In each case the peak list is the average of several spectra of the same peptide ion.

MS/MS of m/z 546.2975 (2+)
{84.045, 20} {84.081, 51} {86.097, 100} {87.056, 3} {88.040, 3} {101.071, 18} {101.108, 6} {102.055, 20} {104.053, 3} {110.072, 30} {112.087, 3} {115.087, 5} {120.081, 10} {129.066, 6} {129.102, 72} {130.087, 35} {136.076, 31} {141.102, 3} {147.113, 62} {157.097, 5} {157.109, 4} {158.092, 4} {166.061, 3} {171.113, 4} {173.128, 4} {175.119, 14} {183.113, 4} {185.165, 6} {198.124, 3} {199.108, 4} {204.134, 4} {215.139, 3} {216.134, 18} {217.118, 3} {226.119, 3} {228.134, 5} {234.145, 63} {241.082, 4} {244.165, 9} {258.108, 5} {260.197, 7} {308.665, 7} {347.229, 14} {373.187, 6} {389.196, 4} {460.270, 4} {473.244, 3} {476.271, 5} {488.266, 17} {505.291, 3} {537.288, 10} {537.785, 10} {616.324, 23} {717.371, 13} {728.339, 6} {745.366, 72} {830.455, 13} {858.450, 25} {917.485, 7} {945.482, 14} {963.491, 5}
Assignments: y1 = 147.113 | y2 = 234.145 | y3 = 347.229 | y4 = 476.271 | b3 = 389.196 | b4 = 488.266 | b5 = 616.324 | b5^2+ = 308.665 | b6 = 745.366 | b6^2+ = 373.187 | b7 = 858.450 | b8 = 945.482 | b8^2+ = 473.244 | y1-H2O = 129.102 | y1-NH3 = 130.087 | y2-H2O = 216.134 | y2-NH3 = 217.118 | b6-NH3 = 728.339 | a4 = 460.270 | a6 = 717.371 | a7 = 830.455 | a8 = 917.485 | precursor-H2O^2+ = 537.288 | precursor-NH3^2+ = 537.785 | internal-VQ = 228.134 | internal-QE = 258.108 | immonium E-H2O = 84.045 | immonium K-NH3 = 84.081 | immonium L/I = 86.097 | immonium Q = 101.071 | immonium K = 101.108 | immonium E = 102.055 | immonium M = 104.053 | immonium R-NH3 = 112.087
Peptide: RMTVQELSK
Match confidence: 0.99
Molecular formula: C45H82N14O15S | Species: Escherichia coli

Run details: The biological source of the sample is Escherichia coli. Which fragmentation method? HCD.